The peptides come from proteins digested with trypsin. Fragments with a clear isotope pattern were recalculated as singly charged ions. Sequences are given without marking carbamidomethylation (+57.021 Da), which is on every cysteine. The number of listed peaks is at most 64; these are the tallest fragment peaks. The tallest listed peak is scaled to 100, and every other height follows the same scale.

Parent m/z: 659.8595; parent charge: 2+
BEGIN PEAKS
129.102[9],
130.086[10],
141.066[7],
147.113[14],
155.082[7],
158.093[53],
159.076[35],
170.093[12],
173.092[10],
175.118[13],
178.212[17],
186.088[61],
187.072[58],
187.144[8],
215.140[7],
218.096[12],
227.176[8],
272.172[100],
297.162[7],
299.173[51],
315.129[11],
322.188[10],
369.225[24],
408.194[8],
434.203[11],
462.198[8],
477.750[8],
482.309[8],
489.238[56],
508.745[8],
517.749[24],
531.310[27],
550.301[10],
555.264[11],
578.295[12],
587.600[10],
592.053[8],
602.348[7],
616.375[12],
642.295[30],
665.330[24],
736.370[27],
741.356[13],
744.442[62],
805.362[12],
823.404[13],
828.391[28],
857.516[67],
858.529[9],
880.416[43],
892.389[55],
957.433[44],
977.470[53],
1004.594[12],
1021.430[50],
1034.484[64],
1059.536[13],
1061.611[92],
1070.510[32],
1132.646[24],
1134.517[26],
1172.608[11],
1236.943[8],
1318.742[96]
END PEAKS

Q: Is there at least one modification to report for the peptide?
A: No reportable modification.

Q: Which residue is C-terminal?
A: Residue: lysine (K).

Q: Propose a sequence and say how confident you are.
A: DAAGFIQERAIK [confident]

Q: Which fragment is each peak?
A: {"1061.61": "y9+", "857.52": "y7+", "744.44": "y6+", "187.07": "b2+", "159.08": "a2+", "531.31": "y9++", "1132.65": "y10+", "147.11": "y1+", "1059.54": "b10+", "1004.59": "y8+", "616.38": "y5+", "578.30": "b11-NH3++", "1172.61": "b11+", "434.20": "a5+", "315.13": "b4+", "130.09": "y1-NH3+", "129.10": "y1-H2O+", "462.20": "b5+", "602.35": "y11++"}

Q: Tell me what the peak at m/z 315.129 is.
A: What appears at m/z 315.129 is b4+, namely the first 4 residues (DAAG), charge 1+.

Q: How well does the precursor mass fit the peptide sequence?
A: From the calculated m/z, 659.8593, an error of +0.3 ppm follows.

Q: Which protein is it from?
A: Catalase (LOC118262513, A0A9E8G8F3, Spodoptera frugiperda), residues 469 to 480; number of other genes with the same peptide: 2.

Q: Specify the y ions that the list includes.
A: y1, y5, y6, y7, y8, y9, y10 and y11.